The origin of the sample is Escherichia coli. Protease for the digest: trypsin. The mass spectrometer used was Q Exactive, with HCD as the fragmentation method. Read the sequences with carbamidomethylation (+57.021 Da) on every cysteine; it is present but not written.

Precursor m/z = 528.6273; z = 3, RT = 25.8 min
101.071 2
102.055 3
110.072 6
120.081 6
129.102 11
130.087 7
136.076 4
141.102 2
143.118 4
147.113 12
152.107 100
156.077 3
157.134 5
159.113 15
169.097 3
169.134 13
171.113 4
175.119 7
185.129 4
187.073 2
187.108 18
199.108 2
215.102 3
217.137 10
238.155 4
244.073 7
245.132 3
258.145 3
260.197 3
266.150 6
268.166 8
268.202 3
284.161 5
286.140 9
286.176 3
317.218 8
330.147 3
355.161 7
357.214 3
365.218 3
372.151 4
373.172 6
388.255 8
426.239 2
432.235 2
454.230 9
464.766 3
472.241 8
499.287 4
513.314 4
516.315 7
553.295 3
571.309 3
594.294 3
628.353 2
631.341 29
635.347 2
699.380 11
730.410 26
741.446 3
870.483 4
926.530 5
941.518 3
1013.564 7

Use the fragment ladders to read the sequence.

The 3+ precursor at m/z 528.6273 corresponds to a neutral mass of 1582.860 Da.

y series (read from the C-terminus; start 19.018, water plus a proton):
y1 147.113: +128.095 = K
y2 260.197: +113.084 = L/I
y3 317.218: +57.021 = G
y4 388.255: +71.037 = A
y5 516.315: +128.060 = Q
y6 631.341: +115.026 = D
y7 730.410: +99.069 = V
y(n) 926.530: +196.120 = a mass that would fit P + V
y(n) 1013.564: +87.034 = S
Gap between the last y ion and the whole peptide (MH+): 570.30 = a gap that this step does not resolve

With a proton (1.007) as the starting point, the b ladder from the N-terminus reads:
b2 187.108: +186.101 = a mass that would fit S + V
b3 286.176: +99.068 = V
b4 357.214: +71.038 = A
b5 472.241: +115.027 = D
b6 571.309: +99.068 = V

Combined: [186.101 Da]VADVS[196.120 Da]VDQAGLK. These steps give only the mass of each gap. Leu and Ile weigh the same, so both are written L.

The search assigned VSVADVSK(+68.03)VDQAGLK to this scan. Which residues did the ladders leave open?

Gap 186.101 -> VS (186.100)
Gap 196.120 -> K(+68.03) (196.121)
The whole peptide comes to 1582.857 Da, against 1582.860 measured.

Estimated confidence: firm
Matched peaks:
101.071	imm(Q)
129.102	y1-H2O
130.087	y1-NH3
143.118	internal VA-CO
147.113	y1
159.113	y3 2+
169.097	b2-H2O
171.113	internal VA
187.073	internal AD
187.108	b2
215.102	internal DV
258.145	internal SVA
260.197	y2
266.150	internal SK(+68.03)-H2O
268.166	b3-H2O
284.161	internal SK(+68.03)
286.140	internal VAD
286.176	b3
317.218	y3
357.214	b4
372.151	internal DQAG
373.172	internal SVAD
388.255	y4
454.230	b5-H2O
472.241	b5
499.287	y5-NH3
516.315	y5
553.295	b6-H2O
571.309	b6
631.341	y6
699.380	y13 2+
730.410	y7
926.530	y8
1013.564	y9